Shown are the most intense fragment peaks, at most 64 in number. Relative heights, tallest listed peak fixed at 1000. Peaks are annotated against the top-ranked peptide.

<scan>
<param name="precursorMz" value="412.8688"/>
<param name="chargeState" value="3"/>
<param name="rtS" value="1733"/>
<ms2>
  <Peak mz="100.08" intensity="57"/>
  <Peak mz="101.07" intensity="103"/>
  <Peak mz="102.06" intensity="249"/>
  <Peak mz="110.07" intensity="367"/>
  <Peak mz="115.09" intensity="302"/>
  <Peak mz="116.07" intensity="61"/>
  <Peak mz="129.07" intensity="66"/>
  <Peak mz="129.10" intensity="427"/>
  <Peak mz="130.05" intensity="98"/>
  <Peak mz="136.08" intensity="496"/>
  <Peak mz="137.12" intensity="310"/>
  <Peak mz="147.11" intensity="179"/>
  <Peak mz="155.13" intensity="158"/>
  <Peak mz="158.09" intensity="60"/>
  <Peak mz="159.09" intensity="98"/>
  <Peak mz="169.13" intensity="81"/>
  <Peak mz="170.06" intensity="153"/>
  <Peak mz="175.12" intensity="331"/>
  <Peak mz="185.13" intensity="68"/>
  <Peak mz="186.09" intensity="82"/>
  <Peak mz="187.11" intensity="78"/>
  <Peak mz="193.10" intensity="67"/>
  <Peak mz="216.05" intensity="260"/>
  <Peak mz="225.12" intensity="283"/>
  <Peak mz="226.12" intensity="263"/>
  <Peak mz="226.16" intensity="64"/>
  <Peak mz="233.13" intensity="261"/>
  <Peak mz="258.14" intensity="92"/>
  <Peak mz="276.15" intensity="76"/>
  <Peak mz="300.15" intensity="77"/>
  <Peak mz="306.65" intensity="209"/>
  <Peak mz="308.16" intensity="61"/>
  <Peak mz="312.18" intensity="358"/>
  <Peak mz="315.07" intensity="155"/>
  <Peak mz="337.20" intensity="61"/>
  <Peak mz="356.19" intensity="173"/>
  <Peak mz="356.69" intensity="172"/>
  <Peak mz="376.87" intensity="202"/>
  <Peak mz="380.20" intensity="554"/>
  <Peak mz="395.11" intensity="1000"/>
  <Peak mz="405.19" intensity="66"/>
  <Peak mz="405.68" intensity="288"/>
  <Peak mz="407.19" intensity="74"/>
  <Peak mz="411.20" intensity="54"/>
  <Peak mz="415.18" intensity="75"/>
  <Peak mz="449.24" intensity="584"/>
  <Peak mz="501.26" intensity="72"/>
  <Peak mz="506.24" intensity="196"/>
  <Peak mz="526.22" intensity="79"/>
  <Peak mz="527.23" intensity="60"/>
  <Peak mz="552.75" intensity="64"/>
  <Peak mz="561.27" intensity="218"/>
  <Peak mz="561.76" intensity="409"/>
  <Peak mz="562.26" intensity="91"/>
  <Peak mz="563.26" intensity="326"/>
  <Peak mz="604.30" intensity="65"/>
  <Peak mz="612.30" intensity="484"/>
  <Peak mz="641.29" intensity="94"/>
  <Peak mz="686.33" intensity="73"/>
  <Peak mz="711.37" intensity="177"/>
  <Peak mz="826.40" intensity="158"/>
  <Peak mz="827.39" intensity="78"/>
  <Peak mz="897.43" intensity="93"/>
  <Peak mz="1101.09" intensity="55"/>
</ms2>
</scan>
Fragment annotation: [(175.12, "y1 +R"), (312.18, "y2 +H"), (449.24, "y3 +H"), (225.12, "y3^2"), (612.30, "y4 +Y"), (306.65, "y4^2"), (711.37, "y5 +V"), (356.19, "y5^2"), (826.40, "y6 +D"), (897.43, "y7 +A"), (506.24, "y8^2 +N"), (226.12, "b2 +PQ"), (411.20, "b4 +NA"), (526.22, "b5 +D"), (158.09, "y1-17"), (405.19, "y6-17^2"), (561.27, "y9-18^2"), (561.76, "y9-17^2"), (407.19, "p-17^3"), (186.09, "internal NA"), (101.07, "imm Q"), (110.07, "imm H"), (136.08, "imm Y")]
Candidate: PQNADVYHHR (99%)
PTMs: none
Chemical formula: C53H77N19O16
Calculated mass: 1235.5796 Da
Precursor error: +4.0 ppm
Bond coverage: 8 of 9
Source protein: Mitochondrial import receptor subunit TOM70 (TOMM70, O94826)
Residues: 398-407
Taxon: Homo sapiens
Measured neutral mass: 1235.585 Da
Residues the ladder does not order: P1-Q2

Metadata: Material from Homo sapiens was analysed. Sample conditions: material: prostate tissue, FFPE radical prostatectomy; extract: whole cell protein extract, FASP digest; method: super-SILAC spike-in, SAX fractionation, Q Exactive. Fragmentation was carried out by HCD.